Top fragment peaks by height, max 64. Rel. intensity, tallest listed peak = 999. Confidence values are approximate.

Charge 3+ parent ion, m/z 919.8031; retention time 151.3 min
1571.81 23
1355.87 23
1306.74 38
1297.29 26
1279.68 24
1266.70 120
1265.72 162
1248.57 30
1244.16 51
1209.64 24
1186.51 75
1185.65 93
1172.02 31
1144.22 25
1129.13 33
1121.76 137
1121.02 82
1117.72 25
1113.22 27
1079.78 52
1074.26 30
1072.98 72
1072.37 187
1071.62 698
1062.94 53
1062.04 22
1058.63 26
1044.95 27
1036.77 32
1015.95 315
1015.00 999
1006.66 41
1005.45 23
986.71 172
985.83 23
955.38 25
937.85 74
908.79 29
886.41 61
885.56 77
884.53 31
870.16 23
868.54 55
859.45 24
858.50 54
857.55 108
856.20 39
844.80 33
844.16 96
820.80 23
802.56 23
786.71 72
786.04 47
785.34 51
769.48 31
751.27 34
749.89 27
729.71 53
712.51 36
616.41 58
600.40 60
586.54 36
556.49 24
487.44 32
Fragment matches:
487.44 y4+
600.40 y5+
857.55 y7+
1355.87 y11+
1571.81 y13+
844.16 y14++
1015.00 y18++
1121.02 y20++
1185.65 y21++
1265.72 y22++
616.41 b5+
885.56 b8+
1079.78 b19++
712.51 b6-NH3+
868.54 b8-NH3+
986.71 y17++ or b18++
1071.62 b10+ or y19++
858.50 y7+ iso1
Leading candidate: LNC(cam)EVLGVSVDSQ(deam)FTHLAWINTPR, 0.25
Measured neutral mass: 2756.387 Da

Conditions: The sample under study is from Bos taurus. Sample conditions: material: brain cortex; health: healthy; treatment: aged (16-24 years). Proteins were digested with trypsin. Mass spectrometer LTQ Orbitrap, fragmentation CID. Low-resolution MS/MS; allow 0.5 m/z on fragment masses.